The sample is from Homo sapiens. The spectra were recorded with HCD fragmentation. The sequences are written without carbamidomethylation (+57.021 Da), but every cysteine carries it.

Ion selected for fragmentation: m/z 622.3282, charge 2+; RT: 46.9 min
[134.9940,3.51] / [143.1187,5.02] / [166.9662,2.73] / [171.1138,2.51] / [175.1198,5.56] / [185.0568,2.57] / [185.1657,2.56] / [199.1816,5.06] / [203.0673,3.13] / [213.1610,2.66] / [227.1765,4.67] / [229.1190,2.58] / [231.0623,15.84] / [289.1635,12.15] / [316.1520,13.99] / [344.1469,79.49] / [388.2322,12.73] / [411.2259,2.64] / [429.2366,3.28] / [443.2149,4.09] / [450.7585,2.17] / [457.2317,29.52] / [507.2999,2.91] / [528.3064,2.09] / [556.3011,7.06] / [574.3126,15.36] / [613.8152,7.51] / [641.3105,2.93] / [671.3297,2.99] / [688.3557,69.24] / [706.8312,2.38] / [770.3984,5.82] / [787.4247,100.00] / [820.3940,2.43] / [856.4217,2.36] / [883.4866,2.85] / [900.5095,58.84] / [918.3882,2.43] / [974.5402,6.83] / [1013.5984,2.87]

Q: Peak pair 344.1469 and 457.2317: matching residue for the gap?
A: A residue mass of 113.0841, that of leucine or isoleucine (L/I), matches the observed gap of 113.0848.

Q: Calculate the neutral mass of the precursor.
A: 1242.642 Da; that is (m/z − 1.00728) times 2.

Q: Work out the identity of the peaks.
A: y6 at 787.4247 | b3 at 344.1469 | y5 at 688.3557 | y7 at 900.5095 | b4 at 457.2317 | b2 at 231.0623 | y4 at 574.3126 | a3 at 316.1520 | y3 at 388.2322 | y2 at 289.1635 | parent-NH3 2+ at 613.8152 | b5 at 556.3011 | y6-NH3 at 770.3984 | y1 at 175.1198 | int. II-CO at 199.1816 | int. II at 227.1765 | a4 at 429.2366 | a2 at 203.0673 | y5-NH3 at 671.3297 | y8 2+ at 507.2999 | y8 at 1013.5984 | y7-NH3 at 883.4866 | int. IV at 213.1610 | int. DI at 229.1190 | int. IV-CO at 185.1657 | b7 at 856.4217 | y7 2+ at 450.7585 | a5 at 528.3064

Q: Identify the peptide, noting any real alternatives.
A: DDIIVNWVNR
Estimated confidence: firm, 99%

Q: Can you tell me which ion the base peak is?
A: m/z 787.4247 is assigned as y6, that is, the last 6 residues (VNWVNR), charge 1+.

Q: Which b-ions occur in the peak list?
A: b2, b3, b4, b5 and b7.

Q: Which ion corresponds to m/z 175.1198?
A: Ion y1 is the peak at m/z 175.1198: the last residue (R), charge 1+.